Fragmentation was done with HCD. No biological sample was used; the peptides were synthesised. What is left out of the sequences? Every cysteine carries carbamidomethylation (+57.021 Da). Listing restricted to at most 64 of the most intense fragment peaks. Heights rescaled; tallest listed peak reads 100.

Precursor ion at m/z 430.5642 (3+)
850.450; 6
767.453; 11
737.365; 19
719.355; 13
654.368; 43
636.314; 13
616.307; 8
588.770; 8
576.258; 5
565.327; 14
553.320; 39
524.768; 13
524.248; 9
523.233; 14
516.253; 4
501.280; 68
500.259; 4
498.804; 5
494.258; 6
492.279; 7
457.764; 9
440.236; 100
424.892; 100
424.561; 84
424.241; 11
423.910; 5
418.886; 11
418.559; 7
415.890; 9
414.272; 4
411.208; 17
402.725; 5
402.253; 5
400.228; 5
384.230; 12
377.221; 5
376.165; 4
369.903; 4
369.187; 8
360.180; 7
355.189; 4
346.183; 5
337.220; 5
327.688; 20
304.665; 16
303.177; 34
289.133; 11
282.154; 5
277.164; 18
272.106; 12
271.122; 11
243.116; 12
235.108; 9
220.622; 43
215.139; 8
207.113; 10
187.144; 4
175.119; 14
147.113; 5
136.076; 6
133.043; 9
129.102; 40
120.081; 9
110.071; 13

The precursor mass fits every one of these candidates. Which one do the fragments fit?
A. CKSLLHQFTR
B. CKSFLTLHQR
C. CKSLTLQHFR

B fits best. How many b and y ions does each candidate match? 6 for A, 21 for B and 6 for C.

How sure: 0.99
Annotation:
Imm-H 110.071
Imm-F 120.081
a1 133.043
y1 175.119
internal LT-CO 187.144
internal SF-CO 207.113
internal LT 215.139
y3^2+ 220.622
internal SF 235.108
b2-H2O 271.122
b2-NH3 272.106
y4^2+ 277.164
b2 289.133
y2 303.177
y5^2+ 327.688
b6-H2O^2+ 360.180
b6^2+ 369.187
b3 376.165
y9^3+ 377.221
y6^2+ 384.230
p-H2O^3+ 424.561
p-NH3^3+ 424.892
y3 440.236
y7^2+ 457.764
y8-H2O^2+ 492.279
b8^2+ 494.258
y8^2+ 501.280
b4 523.233
y4 553.320
y9^2+ 565.327
b5 636.314
y5 654.368
b6-H2O 719.355
b6 737.365
y6 767.453
b7 850.450